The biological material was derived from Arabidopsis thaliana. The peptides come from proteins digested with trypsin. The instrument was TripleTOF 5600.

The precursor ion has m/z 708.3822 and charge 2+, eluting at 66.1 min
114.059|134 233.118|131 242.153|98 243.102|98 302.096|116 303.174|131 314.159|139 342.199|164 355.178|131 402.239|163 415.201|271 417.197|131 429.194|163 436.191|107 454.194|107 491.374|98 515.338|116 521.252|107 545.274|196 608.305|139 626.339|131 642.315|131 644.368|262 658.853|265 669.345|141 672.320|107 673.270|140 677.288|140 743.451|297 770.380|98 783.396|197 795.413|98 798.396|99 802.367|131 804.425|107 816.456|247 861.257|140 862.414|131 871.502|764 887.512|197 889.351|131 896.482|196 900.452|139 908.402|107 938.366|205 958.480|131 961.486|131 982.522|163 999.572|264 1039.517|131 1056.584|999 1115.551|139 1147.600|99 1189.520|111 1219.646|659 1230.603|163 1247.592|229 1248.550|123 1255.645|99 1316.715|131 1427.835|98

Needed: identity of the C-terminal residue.
Arginine [R].

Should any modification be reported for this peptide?
Modifications to report: none.

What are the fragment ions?
303.17  y3
402.24  y4
515.34  y5
545.27  b5
644.37  y6
658.85  y13^2
743.45  y7
871.50  y9
982.52  y10-NH3
999.57  y10
1056.58  y11
1219.65  y12
1316.72  y13

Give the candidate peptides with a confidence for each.
1. VPYGQGAVELVAGR, 99%